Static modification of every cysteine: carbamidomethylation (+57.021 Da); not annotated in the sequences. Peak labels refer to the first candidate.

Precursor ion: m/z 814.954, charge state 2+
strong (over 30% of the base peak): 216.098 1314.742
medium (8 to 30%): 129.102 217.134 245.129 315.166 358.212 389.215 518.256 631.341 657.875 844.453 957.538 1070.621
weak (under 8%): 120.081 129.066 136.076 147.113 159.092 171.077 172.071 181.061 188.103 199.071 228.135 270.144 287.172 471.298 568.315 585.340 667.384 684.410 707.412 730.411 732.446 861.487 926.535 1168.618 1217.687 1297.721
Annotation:
m/z 216.098: b2+
m/z 1314.742: y11+
m/z 657.875: y11++
m/z 245.129: int PF
m/z 844.453: y7+
m/z 957.538: y8+
m/z 315.166: b3+
m/z 358.212: int PFL
m/z 217.134: int PF-CO
m/z 631.341: y5+
m/z 1070.621: y9+
m/z 129.102: y1-H2O+
m/z 389.215: y3+
m/z 518.256: y4+
m/z 1217.687: y10+
m/z 684.410: int PFLLNV
m/z 730.411: y6+
m/z 707.412: y12++
m/z 1297.721: y11-NH3+
m/z 188.103: a2+
m/z 120.081: F immonium
m/z 471.298: int PFLL
m/z 585.340: int PFLLN
m/z 147.113: y1+
m/z 199.071: b2-NH3+
m/z 228.135: int LN
m/z 287.172: a3+
First choice: TNVPFLLNVLENQK
Probability correct: 99%
Modifications: none
Chemical formula: C74H121N19O22
Monoisotopic mass: 1627.8934 Da
Intensity explained: 90%
Bonds covered: 11 of 13
Protein: Pyruvate carboxylase (PSYICH_LOCUS11609, A0A9P0CYZ9)
Position in protein: 451-464
Observed mass: 1627.893 Da

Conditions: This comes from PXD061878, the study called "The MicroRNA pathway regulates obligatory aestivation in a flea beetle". Source organism: Psylliodes chrysocephalus. The sample: material: whole body, adult females (pool of 4). The protein sample was treated with trypsin for digestion. Acquisition: HCD on Q Exactive.